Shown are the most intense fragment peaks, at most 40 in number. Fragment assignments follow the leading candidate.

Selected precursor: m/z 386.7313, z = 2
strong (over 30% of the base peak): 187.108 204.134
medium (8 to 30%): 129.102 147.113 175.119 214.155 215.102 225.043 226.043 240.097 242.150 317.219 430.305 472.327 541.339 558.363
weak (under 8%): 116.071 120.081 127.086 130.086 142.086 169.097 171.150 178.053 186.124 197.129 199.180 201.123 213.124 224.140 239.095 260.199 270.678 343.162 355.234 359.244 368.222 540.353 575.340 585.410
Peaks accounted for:
147.113,y1
204.134,y2
317.219,y3
430.305,y4
558.363,y5
215.102,b2
343.162,b3
129.102,y1-H2O
130.086,y1-NH3
186.124,y2-H2O
541.339,y5-NH3
187.108,a2
214.155,internal QL-CO
242.150,internal QL
355.234,internal QLI
Peptide matches:
1. DVQLIGK: 0.98
PTMs: none
Chemical formula: C34H61N9O11
Bond coverage: 5 of 6
Neutral mass: 771.448 Da
Stretches of unproven order: D1-V2

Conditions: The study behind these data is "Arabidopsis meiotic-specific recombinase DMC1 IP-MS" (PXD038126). The sample analysed here came from Arabidopsis thaliana. Recorded for this sample: treatment: anti-FLAG immunoprecipitation. Enzyme used for proteolysis: trypsin. Acquisition details: instrument Orbitrap Fusion Lumos, fragmentation HCD.